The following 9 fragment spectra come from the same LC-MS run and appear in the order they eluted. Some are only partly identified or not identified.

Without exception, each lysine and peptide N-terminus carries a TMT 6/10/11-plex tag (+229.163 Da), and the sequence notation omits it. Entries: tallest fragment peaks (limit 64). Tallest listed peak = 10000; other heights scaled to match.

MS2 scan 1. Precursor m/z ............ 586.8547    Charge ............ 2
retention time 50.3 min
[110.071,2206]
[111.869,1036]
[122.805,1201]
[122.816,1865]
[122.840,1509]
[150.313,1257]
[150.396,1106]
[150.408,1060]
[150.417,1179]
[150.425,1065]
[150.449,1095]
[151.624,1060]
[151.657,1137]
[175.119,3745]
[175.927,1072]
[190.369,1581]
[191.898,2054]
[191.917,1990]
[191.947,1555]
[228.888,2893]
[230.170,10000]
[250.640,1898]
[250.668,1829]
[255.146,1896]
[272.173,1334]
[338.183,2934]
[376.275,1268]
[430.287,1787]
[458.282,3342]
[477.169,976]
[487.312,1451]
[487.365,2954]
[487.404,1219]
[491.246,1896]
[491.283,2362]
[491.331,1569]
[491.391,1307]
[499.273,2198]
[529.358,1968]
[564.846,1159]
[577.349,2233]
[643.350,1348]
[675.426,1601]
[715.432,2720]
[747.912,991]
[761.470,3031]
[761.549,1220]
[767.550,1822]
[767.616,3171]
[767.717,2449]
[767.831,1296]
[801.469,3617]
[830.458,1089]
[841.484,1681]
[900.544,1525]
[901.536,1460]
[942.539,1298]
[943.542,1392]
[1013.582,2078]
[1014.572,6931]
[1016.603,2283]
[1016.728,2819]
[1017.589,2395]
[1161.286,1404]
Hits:
- TVVTGNVPR at M+1, 99%
Matched intensity: 24%
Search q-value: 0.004
Measured neutral mass: 1171.695 Da (M+1 peak)
Labelled peaks: y1 = 175.119 | y2 = 272.173 | y6 = 643.350 | y8 = 841.484 | b2 = 430.287 | b3 = 529.358 | b6 = 801.469 | b7 = 900.544 | y2-NH3 = 255.146 | prec-H2O²⁺ = 577.349 | whole tag = 230.170

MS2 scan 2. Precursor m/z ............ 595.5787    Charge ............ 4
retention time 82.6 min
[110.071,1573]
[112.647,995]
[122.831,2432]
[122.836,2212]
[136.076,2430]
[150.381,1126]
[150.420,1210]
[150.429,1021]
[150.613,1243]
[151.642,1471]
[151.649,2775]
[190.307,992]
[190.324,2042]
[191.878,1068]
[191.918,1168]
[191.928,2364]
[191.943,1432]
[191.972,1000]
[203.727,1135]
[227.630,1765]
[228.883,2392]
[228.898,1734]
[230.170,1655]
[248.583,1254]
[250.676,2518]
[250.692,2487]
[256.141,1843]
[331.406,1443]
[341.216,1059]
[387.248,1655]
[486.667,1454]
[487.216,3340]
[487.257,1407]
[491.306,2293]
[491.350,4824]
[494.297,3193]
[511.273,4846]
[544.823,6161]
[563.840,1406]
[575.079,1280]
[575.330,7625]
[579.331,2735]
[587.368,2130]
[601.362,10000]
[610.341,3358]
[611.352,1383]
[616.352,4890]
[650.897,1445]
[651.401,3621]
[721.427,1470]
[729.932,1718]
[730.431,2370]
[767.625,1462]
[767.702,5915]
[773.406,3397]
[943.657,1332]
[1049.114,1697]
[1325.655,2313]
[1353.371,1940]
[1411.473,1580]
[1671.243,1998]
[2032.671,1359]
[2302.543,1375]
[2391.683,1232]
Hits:
- AKDVDTLVTGM(+15.99)YVGHAAR at M+1, 99%
Matched intensity: 36%
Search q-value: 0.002
Measured neutral mass: 2378.286 Da (M+1 peak)
Labelled peaks: y4²⁺ = 227.630 | y5 = 511.273 | y5²⁺ = 256.141 | y6 = 610.341 | y7 = 773.406 | b3²⁺ = 387.248 | b5²⁺ = 494.297 | b6²⁺ = 544.823 | b7²⁺ = 601.362 | b8²⁺ = 650.897 | b10²⁺ = 729.932 | prec-CH4SO⁴⁺ = 579.331 | Imm-H = 110.071 | Imm-Y = 136.076 | whole tag = 230.170 | b8²⁺ isotope = 651.401 | b10²⁺ isotope = 730.431

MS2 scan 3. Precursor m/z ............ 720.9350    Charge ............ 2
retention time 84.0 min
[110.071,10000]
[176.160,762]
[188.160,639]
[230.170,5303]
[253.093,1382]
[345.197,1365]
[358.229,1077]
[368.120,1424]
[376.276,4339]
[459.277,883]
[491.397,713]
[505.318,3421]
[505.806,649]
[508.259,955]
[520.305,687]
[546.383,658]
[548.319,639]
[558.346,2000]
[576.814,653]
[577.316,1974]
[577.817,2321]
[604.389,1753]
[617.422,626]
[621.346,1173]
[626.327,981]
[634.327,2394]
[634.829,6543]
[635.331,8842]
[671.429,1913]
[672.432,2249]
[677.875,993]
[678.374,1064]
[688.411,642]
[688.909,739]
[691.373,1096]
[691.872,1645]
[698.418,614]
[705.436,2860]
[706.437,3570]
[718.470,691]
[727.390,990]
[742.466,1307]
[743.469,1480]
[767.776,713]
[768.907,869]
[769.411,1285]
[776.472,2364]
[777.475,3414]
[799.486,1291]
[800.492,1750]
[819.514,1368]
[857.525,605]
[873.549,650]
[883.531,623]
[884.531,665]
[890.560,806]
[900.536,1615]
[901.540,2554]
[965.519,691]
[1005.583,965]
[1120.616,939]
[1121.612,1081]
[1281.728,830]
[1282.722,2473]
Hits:
- DYITTAAVK at M+1, 90%
Matched intensity: 15%
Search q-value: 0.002
Measured neutral mass: 1439.855 Da (M+1 peak)
Labelled peaks: y1 = 376.276 | y3 = 546.383 | y4 = 617.422 | y5 = 718.470 | y6 = 819.514 | b1 = 345.197 | b2 = 508.259 | b3 = 621.346 | b7 = 965.519 | whole tag = 230.170

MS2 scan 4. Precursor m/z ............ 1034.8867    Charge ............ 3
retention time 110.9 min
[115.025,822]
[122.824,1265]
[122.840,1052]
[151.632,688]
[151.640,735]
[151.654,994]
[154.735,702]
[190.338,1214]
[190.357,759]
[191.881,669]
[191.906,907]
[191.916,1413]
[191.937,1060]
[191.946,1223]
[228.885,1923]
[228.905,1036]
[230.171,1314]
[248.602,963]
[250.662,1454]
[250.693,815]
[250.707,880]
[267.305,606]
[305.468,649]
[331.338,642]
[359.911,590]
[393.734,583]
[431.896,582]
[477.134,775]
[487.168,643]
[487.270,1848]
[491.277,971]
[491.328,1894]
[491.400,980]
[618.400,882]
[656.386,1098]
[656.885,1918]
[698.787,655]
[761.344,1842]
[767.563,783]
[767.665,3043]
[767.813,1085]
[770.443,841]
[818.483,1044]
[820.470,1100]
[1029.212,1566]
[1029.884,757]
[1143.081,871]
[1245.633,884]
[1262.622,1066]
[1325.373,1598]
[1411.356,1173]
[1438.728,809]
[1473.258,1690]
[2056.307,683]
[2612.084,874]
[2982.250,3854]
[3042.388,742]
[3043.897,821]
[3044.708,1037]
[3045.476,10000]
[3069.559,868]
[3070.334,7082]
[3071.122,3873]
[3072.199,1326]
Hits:
- GVEVPKQDVEVSDDDVN(+0.98)AELEK, 55%
Measured neutral mass: 3101.638 Da
Labelled peaks: y3 = 618.400 | y5 = 818.483 | y9 = 1262.622 | b8²⁺ = 656.386 | b10²⁺ = 770.443 | b17²⁺ = 1143.081 | prec-NH3³⁺ = 1029.212 | whole tag = 230.171

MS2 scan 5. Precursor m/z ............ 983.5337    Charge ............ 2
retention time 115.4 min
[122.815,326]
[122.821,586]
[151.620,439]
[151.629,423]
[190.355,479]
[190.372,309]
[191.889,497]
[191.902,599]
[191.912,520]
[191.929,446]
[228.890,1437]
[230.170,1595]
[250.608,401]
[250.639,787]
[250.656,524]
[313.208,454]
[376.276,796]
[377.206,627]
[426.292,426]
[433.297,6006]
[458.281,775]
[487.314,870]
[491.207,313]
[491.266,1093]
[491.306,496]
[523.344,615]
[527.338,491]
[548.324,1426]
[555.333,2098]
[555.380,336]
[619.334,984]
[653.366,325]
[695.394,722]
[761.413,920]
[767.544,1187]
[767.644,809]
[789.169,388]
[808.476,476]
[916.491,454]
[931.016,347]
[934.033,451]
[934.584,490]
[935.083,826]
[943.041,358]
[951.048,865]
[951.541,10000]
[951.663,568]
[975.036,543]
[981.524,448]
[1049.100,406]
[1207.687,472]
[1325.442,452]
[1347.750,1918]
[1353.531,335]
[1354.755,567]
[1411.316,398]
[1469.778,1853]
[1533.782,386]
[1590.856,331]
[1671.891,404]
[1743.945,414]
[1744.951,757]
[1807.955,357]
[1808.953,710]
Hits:
- M(+15.99)LEPSGGQILFN(+0.98)GK, 90%
Error: -6.0 ppm
Matched intensity: 54%
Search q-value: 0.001
Measured neutral mass: 1965.053 Da
Labelled peaks: y1 = 376.276 | y2 = 433.297 | y3 = 548.324 | y4 = 695.394 | y5 = 808.476 | y11 = 1347.750 | b1 = 377.206 | b3 = 619.334 | b12 = 1533.782 | b2-CH4SO = 426.292 | b3-CH4SO = 555.333 | b8-CH4SO = 981.524 | b10-CH4SO = 1207.687 | b11-CH4SO = 1354.755 | b12-CH4SO = 1469.778 | prec-CH4SO²⁺ = 951.541 | whole tag = 230.170

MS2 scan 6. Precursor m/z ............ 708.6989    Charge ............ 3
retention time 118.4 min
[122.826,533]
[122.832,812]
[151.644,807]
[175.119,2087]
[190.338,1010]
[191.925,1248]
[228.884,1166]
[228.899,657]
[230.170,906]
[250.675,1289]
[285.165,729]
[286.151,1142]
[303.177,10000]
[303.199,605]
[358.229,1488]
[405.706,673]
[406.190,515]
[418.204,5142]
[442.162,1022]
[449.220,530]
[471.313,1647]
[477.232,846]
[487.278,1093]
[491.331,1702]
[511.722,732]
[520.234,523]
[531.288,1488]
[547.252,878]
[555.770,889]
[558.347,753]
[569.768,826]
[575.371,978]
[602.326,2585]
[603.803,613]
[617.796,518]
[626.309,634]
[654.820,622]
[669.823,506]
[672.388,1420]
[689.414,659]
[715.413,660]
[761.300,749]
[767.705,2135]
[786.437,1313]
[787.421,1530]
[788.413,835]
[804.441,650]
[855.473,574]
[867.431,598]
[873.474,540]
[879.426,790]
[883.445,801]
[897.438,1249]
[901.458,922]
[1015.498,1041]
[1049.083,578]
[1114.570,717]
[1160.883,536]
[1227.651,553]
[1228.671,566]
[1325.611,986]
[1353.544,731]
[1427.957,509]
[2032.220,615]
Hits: no peptide assigned
Measured neutral mass: 2123.075 Da

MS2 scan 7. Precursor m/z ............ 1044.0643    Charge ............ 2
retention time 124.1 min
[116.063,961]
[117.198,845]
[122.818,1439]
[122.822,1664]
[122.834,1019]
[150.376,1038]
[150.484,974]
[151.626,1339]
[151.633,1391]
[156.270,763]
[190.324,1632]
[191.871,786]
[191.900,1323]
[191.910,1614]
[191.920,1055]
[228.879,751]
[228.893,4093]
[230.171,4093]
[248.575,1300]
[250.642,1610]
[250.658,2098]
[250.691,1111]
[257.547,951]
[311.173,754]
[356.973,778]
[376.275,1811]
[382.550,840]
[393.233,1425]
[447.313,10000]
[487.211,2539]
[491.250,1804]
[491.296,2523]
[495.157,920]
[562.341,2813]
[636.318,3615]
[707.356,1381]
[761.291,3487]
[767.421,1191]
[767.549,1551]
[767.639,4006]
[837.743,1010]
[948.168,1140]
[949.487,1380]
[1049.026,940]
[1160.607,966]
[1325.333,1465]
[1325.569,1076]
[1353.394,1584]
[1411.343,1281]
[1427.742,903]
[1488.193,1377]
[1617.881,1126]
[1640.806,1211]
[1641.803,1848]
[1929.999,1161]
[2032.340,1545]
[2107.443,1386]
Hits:
- YQDALEASTFGIN(+0.98)AK, 80%
Measured neutral mass: 2086.114 Da
Labelled peaks: y1 = 376.275 | y2 = 447.313 | y3 = 562.341 | b1 = 393.233 | b3 = 636.318 | b4 = 707.356 | b6 = 949.487 | b13 = 1640.806 | whole tag = 230.171 | b13 isotope = 1641.803

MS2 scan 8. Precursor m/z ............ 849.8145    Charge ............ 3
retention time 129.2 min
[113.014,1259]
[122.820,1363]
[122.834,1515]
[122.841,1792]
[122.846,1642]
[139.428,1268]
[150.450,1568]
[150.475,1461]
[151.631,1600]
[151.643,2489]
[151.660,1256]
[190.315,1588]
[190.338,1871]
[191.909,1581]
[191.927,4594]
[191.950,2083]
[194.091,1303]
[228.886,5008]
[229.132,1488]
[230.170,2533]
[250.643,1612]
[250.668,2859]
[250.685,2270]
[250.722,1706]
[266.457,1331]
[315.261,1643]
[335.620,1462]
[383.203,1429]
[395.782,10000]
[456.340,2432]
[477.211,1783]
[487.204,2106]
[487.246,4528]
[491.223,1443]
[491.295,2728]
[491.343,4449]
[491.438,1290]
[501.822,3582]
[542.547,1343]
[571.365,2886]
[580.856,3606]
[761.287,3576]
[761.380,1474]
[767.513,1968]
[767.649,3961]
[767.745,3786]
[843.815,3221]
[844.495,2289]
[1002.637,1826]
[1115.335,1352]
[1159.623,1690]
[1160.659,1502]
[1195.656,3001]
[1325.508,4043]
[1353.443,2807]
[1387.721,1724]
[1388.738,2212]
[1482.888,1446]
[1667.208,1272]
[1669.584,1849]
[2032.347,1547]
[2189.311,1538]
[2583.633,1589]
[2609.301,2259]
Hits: not identified
Measured neutral mass: 2546.422 Da

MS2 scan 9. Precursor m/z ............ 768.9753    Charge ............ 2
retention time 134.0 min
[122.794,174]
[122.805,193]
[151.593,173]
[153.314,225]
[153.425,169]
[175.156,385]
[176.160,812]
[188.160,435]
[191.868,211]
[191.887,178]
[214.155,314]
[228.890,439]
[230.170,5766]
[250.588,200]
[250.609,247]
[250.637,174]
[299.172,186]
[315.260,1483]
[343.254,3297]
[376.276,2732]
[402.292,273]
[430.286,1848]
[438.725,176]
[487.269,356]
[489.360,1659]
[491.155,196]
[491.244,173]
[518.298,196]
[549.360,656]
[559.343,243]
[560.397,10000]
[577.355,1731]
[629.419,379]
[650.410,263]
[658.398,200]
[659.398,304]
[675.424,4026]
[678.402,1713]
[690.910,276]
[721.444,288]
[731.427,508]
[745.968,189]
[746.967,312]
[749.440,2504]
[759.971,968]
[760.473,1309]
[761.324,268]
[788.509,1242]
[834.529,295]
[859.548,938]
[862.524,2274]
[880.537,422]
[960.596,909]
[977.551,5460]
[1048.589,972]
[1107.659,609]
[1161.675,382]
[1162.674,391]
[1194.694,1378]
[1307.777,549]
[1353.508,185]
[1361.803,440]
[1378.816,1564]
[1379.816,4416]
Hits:
- LSFTALN(+0.98)ALK, 99%
Error: +2.1 ppm
Matched intensity: 79%
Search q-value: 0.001
Measured neutral mass: 1535.936 Da
Labelled peaks: y1 = 376.276 | y2 = 489.360 | y3 = 560.397 | y4 = 675.424 | y5 = 788.509 | y6 = 859.548 | y7 = 960.596 | y8 = 1107.659 | y9 = 1194.694 | b1 = 343.254 | b2 = 430.286 | b3 = 577.355 | b4 = 678.402 | b5 = 749.440 | b6 = 862.524 | b7 = 977.551 | b8 = 1048.589 | b9 = 1161.675 | y4-NH3 = 658.398 | b3-H2O = 559.343 | b5-H2O = 731.427 | a1 = 315.260 | a2 = 402.292 | a3 = 549.360 | a4 = 650.410 | a5 = 721.444 | a6 = 834.529 | prec-H2O²⁺ = 759.971 | whole tag = 230.170 | prec-H2O²⁺ isotope = 760.473 | b9 isotope = 1162.674

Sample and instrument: The material is from Lacticaseibacillus rhamnosus. Vesicles lysed in 8 M urea, reduced with DTT, alkylated with iodoacetamide, trypsin digested, C18 desalted, TMT 6-plex labelled and pooled; nano-LC on PepMap C18 50 cm, 180 min gradient, Orbitrap Exploris 480. Sample conditions: strain: BS-Pro-8 (KCTC 15876BP); material: bacterial vesicles (extracellular vesicles and cell-derived vesicles, pooled); method: TMT 6-plex, nano-LC C18, Orbitrap Exploris 480; tmt channels: extracellular vesicles and cell-derived vesicles. Peptides were generated by digestion with trypsin. The method of fragmentation was HCD.